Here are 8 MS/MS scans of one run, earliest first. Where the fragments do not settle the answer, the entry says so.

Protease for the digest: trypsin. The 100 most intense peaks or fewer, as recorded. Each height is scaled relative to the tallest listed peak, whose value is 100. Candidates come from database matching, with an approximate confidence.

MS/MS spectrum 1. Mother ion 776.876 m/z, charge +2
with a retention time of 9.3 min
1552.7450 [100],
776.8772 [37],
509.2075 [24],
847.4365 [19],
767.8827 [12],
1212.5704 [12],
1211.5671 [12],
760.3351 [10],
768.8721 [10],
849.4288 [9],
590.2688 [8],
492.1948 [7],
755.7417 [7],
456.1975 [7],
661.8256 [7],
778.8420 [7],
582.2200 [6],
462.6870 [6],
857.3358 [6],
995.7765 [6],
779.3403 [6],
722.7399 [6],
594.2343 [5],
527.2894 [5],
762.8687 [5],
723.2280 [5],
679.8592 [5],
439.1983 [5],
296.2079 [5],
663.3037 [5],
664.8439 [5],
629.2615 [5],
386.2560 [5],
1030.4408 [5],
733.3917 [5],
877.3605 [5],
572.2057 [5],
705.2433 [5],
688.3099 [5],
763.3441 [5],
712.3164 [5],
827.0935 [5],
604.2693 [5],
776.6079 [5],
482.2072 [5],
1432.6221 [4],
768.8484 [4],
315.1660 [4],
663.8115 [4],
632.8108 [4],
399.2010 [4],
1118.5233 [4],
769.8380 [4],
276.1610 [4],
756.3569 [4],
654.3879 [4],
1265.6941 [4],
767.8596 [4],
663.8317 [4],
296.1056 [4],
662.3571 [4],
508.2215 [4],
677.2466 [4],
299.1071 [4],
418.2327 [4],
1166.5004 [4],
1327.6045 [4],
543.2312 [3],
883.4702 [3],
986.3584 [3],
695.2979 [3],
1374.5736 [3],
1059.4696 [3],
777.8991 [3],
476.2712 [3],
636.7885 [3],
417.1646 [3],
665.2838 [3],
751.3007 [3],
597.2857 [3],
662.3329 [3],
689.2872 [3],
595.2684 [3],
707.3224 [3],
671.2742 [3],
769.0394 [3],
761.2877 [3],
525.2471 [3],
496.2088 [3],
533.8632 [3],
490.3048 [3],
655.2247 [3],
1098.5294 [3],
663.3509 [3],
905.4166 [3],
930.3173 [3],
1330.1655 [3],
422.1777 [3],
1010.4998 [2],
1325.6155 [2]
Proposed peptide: LNNGGSYNAWSIEK (good, 90%)
Molecular formula: C68H101N19O23; Intensity explained: 39%
Fragment matches:
- 276.1610: y2
- 399.2010: b4
- 439.1983: b5-NH3
- 476.2712: y4
- 525.2471: b6-H2O
- 597.2857: y11-H2O 2+
- 662.3571: y5
- 663.3037: y12 2+
- 663.8115: y12 2+ iso1
- 688.3099: b7-H2O
- 689.2872: b7-NH3
- 733.3917: y6
- 767.8596: p-H2O 2+
- 776.8772: p 2+
- 847.4365: y7
- 1010.4998: y8
- 1059.4696: b10-H2O
- 1211.5671: y11
- 1212.5704: y11 iso1
- 1325.6155: y12
- 1552.7450: p

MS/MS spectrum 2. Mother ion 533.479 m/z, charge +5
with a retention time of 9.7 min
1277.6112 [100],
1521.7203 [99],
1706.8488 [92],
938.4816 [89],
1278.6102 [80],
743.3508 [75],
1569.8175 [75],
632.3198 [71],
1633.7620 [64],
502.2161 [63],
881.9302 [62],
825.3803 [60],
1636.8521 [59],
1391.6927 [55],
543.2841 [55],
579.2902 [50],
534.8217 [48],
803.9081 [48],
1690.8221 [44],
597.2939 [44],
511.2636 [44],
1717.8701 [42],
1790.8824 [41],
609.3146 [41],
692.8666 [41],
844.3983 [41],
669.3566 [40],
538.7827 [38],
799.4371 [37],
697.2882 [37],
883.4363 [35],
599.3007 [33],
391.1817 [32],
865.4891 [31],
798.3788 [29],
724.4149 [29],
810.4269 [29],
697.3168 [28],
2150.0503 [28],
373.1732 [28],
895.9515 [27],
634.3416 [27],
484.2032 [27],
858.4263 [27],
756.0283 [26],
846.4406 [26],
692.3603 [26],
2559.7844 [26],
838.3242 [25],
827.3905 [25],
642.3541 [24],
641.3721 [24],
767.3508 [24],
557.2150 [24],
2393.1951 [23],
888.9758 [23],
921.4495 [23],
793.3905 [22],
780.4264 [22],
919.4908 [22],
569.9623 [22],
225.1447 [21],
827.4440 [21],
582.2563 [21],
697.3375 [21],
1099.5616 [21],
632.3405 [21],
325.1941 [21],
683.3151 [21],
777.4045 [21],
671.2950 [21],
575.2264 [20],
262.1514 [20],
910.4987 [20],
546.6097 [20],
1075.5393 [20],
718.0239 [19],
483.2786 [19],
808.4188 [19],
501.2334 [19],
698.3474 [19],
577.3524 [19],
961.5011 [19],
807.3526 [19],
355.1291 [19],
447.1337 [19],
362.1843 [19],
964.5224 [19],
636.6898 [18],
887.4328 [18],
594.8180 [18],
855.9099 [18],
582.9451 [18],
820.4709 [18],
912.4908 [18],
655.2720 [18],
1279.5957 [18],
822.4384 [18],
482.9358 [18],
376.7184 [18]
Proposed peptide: VAVKDEDSIHWQRPEIQLQEDK (firm, 99%)
Molecular formula: C116H183N33O39; Intensity explained: 26%
Fragment matches:
- 373.1732: y3-H2O
- 391.1817: y3
- 447.1337: int(DEDS)
- 501.2334: y4-H2O
- 502.2161: y4-NH3
- 511.2636: int(QRPE)
- 538.7827: b10-H2O 2+
- 632.3198: y5
- 642.3541: b6
- 692.3603: y11 2+
- 692.8666: y11 2+ iso1
- 743.3508: y6-NH3
- 756.0283: y18 3+
- 827.3905: b8-NH3
- 844.3983: b8
- 887.4328: b15-NH3 2+
- 895.9515: b15 2+
- 1099.5616: y9
- 1569.8175: y12
- 1706.8488: y13
- 1790.8824: b15

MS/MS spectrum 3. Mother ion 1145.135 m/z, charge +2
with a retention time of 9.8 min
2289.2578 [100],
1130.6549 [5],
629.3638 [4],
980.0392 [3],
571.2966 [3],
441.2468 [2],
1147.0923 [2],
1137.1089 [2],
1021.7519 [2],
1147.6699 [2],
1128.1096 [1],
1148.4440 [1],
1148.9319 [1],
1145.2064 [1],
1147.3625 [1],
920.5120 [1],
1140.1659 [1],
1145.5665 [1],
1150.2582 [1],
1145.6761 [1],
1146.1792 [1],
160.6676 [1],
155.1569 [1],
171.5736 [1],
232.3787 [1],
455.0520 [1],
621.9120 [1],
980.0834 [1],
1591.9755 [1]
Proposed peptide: NNLVFVQTDKPIYKPGQTVK (tentative, 60%)
Fragment matches:
- 441.2468: b4
- 571.2966: b5-NH3
- 629.3638: y6
- 920.5120: y8
- 1130.6549: y10
- 2289.2578: p

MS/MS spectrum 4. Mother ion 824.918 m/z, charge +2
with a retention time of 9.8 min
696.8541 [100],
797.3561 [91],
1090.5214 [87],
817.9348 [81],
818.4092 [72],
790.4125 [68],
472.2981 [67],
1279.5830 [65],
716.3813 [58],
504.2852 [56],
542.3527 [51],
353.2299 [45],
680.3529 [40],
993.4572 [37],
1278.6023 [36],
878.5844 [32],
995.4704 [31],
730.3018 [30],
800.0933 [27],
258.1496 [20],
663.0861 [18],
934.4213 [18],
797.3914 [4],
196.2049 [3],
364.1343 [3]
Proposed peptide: TGVITSPDYPNPYPK (good, 90%)
Molecular formula: C76H113N17O24; Intensity explained: 21%
Fragment matches:
- 258.1496: b3
- 504.2852: y4
- 993.4572: y8
- 1090.5214: y9
- 1278.6023: y11

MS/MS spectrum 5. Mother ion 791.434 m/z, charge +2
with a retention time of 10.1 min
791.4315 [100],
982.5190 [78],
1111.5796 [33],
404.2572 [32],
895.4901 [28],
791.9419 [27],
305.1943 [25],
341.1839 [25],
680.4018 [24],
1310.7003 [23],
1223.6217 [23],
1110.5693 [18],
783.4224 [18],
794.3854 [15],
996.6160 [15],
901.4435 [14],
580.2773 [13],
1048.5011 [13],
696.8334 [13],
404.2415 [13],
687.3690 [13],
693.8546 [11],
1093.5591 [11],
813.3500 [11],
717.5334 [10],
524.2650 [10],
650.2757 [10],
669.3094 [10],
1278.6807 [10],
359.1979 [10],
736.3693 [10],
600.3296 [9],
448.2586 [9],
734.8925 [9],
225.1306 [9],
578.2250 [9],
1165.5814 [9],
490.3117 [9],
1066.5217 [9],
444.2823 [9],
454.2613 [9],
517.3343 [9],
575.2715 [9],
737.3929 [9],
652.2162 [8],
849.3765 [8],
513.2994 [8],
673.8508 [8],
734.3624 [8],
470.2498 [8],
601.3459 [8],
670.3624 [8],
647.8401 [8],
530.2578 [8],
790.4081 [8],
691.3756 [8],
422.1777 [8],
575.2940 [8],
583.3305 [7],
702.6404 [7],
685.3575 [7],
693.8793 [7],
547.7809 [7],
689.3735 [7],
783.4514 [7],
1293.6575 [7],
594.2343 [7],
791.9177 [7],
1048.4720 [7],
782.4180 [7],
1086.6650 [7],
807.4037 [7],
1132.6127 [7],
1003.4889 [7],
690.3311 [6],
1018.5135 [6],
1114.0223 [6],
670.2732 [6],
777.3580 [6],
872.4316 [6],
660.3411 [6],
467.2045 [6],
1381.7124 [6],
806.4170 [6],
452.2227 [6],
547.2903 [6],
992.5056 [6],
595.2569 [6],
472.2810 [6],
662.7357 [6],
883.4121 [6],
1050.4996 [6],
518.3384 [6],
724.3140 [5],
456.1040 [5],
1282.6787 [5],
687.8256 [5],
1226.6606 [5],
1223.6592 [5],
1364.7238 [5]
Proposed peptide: LSASLQSNTYIVTGK (firm, 99%)
Molecular formula: C69H116N18O24; Intensity explained: 41%; Protein: Nascent polypeptide-associated complex subunit beta (PBK173_000243100, A0A0Y9X5M1); Taxon: Plasmodium berghei
Fragment matches:
- 341.1839: b4-H2O
- 359.1979: b4
- 404.2572: y4
- 444.2823: a5
- 454.2613: b5-H2O
- 472.2810: b5
- 517.3343: y5
- 518.3384: y5 iso1
- 547.2903: y10-NH3 2+
- 600.3296: b6
- 680.4018: y6
- 687.3690: b7
- 691.3756: y13 2+
- 734.8925: y14 2+
- 782.4180: p-H2O 2+
- 791.4315: p 2+
- 895.4901: y8
- 982.5190: y9
- 1048.5011: b10-NH3
- 1093.5591: y10-NH3
- 1110.5693: y10
- 1223.6592: y11
- 1293.6575: y12-NH3
- 1310.7003: y12
- 1364.7238: y13-NH3
- 1381.7124: y13

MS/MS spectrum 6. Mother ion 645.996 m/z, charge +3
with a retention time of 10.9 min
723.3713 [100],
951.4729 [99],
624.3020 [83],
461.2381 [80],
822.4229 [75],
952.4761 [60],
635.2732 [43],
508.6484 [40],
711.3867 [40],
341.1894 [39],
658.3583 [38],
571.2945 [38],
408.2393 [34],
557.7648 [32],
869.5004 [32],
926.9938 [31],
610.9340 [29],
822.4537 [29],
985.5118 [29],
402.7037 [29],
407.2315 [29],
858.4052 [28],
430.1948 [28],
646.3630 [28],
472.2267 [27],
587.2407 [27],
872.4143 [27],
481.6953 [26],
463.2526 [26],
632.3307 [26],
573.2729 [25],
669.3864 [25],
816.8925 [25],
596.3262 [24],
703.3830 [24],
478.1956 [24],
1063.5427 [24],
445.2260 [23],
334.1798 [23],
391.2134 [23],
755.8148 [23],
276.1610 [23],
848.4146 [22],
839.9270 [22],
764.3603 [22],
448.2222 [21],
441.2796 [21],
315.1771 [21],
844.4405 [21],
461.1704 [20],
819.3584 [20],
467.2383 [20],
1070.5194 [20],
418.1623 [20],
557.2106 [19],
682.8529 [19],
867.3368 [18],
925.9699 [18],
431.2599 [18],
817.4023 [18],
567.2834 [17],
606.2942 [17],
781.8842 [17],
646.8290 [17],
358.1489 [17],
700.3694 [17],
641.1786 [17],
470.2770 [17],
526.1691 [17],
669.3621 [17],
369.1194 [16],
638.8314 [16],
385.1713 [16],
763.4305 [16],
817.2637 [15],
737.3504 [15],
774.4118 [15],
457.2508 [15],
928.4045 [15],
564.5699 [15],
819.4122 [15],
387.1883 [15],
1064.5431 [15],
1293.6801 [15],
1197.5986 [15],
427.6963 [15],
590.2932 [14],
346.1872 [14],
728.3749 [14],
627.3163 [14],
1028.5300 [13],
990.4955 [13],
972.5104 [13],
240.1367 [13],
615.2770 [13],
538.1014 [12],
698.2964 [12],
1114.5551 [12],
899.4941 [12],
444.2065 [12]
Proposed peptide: SGIEEKPMIEVVYQGEK (firm, 99%)
Molecular formula: C85H138N20O29S; Intensity explained: 29%
Fragment matches:
- 240.1367: b3-H2O
- 276.1610: y2
- 387.1883: b4
- 444.2065: y4-NH3
- 448.2222: int(VYQG)
- 461.2381: y4
- 467.2383: y8-H2O 2+
- 478.1956: int(YQGE)
- 606.2942: y5-H2O
- 624.3020: y5
- 723.3713: y6
- 822.4229: y7
- 839.9270: y14 2+
- 872.4143: b8
- 951.4729: y8
- 952.4761: y8 iso1
- 985.5118: b9
- 1114.5551: b10

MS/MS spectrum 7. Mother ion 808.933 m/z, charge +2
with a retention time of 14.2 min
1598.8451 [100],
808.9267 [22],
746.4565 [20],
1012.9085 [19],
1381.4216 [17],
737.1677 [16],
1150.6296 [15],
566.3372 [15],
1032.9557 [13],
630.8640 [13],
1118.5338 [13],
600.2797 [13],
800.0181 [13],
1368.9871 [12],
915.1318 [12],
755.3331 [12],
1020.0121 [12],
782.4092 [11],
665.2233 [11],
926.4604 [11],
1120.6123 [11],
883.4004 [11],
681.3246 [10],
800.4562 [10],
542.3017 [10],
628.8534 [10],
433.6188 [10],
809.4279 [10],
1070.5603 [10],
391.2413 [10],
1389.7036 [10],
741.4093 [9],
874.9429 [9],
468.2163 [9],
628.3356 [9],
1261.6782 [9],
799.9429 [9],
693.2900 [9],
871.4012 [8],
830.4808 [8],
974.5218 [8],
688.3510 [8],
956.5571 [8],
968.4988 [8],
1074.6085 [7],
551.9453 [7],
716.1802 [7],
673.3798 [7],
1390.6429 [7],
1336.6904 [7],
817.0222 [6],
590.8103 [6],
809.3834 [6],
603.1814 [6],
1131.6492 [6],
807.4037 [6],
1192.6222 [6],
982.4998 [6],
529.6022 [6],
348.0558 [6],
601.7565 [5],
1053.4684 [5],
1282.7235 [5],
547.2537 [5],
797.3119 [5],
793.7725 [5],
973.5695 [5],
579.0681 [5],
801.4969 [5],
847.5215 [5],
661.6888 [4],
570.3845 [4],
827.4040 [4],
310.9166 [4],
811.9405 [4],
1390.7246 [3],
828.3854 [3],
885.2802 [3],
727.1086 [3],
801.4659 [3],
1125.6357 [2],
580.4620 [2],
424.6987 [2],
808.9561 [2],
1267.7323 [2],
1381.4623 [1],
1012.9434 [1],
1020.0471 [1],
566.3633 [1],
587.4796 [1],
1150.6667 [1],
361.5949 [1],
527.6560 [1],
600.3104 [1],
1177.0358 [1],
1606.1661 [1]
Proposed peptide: QVEEGTQVLELPFK (good, 90%)
Molecular formula: C73H117N17O24; Intensity explained: 16%
Fragment matches:
- 391.2413: y3
- 468.2163: b4-H2O
- 746.4565: y6
- 755.3331: b7-NH3
- 808.9267: p 2+
- 809.4279: p 2+ iso1
- 871.4012: b8
- 956.5571: y8-NH3
- 973.5695: y8
- 1074.6085: y9
- 1131.6492: y10
- 1389.7036: y12

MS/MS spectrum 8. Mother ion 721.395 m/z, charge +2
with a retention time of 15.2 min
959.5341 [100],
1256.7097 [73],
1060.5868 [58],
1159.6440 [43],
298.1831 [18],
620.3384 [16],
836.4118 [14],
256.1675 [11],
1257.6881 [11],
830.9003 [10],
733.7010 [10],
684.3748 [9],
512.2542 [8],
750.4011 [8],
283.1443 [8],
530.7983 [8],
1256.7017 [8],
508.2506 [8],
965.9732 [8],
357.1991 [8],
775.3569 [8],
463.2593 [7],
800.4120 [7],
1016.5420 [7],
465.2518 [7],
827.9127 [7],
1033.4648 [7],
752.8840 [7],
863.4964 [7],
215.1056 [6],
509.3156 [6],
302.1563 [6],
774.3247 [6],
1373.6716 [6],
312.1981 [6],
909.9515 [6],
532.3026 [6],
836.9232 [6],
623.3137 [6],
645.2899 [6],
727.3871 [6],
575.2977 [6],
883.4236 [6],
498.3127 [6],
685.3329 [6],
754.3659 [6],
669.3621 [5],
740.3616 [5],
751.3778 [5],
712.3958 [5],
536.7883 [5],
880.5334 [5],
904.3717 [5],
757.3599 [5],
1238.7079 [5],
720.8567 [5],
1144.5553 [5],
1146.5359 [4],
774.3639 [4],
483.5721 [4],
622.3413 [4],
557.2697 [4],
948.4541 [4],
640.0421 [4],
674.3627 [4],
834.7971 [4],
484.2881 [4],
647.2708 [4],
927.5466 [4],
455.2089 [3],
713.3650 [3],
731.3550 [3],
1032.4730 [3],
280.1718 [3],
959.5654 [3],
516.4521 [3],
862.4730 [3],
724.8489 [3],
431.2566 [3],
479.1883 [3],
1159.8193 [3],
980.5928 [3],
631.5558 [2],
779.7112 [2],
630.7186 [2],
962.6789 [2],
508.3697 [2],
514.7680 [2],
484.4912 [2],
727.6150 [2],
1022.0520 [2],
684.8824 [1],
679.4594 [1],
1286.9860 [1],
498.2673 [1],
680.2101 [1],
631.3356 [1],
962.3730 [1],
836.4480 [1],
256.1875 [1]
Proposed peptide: GQPVTPLQLFEGR (firm, 99%)
Molecular formula: C65H104N18O19; Intensity explained: 36%
Fragment matches:
- 283.1443: b3
- 465.2518: b5-H2O
- 508.2506: y4
- 530.7983: y9 2+
- 620.3384: y11-NH3 2+
- 684.3748: y12-NH3 2+
- 684.8824: y12-NH3 2+ iso1
- 712.3958: p-H2O 2+
- 862.4730: y7
- 959.5341: y8
- 1060.5868: y9
- 1159.6440: y10
- 1238.7079: y11-H2O
- 1256.7017: y11